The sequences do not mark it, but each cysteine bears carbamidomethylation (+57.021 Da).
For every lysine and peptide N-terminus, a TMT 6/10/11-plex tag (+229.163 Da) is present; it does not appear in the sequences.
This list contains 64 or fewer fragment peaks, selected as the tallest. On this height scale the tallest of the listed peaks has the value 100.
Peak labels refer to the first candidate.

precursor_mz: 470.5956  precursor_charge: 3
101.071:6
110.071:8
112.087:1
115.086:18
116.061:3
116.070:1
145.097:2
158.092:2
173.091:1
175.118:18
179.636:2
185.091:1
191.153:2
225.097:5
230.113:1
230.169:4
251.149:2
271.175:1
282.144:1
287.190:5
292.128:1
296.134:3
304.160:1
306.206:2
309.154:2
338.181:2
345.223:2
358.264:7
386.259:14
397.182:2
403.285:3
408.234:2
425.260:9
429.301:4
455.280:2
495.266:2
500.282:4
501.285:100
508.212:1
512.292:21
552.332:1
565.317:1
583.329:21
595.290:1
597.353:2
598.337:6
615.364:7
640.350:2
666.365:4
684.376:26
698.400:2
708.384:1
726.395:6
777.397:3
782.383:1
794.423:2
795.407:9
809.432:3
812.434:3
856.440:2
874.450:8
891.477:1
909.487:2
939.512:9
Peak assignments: 101.071: imm(Q); 110.071: imm(H); 112.087: imm(R-17); 145.097: int TA-28; 158.092: y1-17; 173.091: int TA; 175.118: y1; 225.097: int SH; 230.113: int QT; 230.169: whole tag; 251.149: int HL; 271.175: y2-17; 287.190: b1; 296.134: int ASH; 338.181: int SHL; 358.264: a2; 386.259: b2; 397.182: int TASH; 408.234: y3-17; 425.260: y3; 495.266: y4-17; 501.285: b3; 512.292: y4; 565.317: y5-18; 583.329: y5; 598.337: b4; 666.365: y6-18; 684.376: y6; 698.400: a5; 708.384: b5-18; 726.395: b5; 794.423: y7-18; 795.407: y7-17; 809.432: b6-18; 812.434: y7; 891.477: y8-18; 909.487: y8
Peptide: GVDPQTASHLR
Chance of being right: 0.99
Chemical formula: C57[13C]4H101N18[15N]O19
Calculated monoisotopic mass: 1408.7626 Da
Matched intensity: 78%
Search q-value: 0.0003
Source protein: cGMP-dependent protein kinase (NEMVEDRAFT_v1g244400, A7SCZ7)
Position in protein: 328-338
Neutral mass: 1408.765 Da
Residues whose order the peaks leave open: H9-L10

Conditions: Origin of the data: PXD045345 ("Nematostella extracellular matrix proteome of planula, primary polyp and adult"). Taxonomy: Nematostella vectensis. Sample details: material: decellularized mesoglea (extracellular matrix). Cleaved with trypsin. Which instrument? Q Exactive.